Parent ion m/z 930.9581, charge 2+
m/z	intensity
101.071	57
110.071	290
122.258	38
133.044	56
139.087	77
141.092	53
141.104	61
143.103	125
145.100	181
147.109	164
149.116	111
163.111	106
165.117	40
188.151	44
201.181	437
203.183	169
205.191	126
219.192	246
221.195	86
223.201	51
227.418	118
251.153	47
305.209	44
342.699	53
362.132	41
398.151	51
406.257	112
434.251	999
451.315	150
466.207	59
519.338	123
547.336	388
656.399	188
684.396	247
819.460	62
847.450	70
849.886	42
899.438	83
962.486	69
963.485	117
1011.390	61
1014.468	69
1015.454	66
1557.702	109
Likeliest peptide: [+304.2054]-ELHYDC[+57.0215]C[+57.0215]QK[+304.2054], probability 99%
PTMs: an iTRAQ 8-plex tag on the N-terminus, carbamidomethylation on C6, carbamidomethylation on C7 and an iTRAQ 8-plex tag on K9; Mass error: -5.5 ppm; Explained intensity: 51%; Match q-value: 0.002; Precursor neutral mass: 1859.902 Da
Ion assignments:
101.07 imm(Q)
110.07 imm(H)
133.04 imm(C(cam))
305.21 tag ion
406.26 a1
434.25 b1
451.32 y1
519.34 a2
547.34 b2
656.40 a3
684.40 b3
819.46 a4
847.45 b4
899.44 y4
962.49 b5
1014.47 y5

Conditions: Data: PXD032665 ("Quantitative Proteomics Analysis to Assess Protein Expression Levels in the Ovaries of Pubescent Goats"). The origin of the sample is Capra hircus. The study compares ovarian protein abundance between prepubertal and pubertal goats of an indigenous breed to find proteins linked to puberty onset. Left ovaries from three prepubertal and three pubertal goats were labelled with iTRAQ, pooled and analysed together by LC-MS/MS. The sample: strain: Anhui white goat; material: ovary; itraq mix: prepubertal and pubertal ovaries. Digestion was done with trypsin. These spectra were measured on Q Exactive HF.